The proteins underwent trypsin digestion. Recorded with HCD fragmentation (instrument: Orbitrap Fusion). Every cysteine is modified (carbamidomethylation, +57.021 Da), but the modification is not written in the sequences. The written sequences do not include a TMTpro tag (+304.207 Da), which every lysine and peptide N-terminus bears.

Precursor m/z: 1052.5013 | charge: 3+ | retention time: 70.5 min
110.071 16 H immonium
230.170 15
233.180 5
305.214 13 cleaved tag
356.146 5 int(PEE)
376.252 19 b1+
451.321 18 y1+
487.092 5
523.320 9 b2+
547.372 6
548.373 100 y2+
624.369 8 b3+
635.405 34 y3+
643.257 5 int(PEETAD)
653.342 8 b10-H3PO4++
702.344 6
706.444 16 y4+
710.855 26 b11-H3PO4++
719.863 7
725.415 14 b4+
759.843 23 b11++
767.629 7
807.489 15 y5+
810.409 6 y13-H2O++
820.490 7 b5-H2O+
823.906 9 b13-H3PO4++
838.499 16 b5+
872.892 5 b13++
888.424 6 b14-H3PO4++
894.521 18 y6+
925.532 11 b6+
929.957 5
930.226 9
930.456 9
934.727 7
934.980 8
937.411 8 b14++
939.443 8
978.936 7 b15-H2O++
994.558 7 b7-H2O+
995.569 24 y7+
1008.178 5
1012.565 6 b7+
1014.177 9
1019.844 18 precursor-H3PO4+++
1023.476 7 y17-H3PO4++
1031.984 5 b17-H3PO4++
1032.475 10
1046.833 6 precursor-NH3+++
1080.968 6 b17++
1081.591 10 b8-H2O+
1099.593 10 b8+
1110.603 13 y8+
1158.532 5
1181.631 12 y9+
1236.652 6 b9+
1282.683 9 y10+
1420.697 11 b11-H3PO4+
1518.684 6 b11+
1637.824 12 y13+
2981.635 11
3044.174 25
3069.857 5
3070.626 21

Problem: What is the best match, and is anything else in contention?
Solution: AFTTISSSHS(+79.97)DPEETADTSTASPK, probability 98%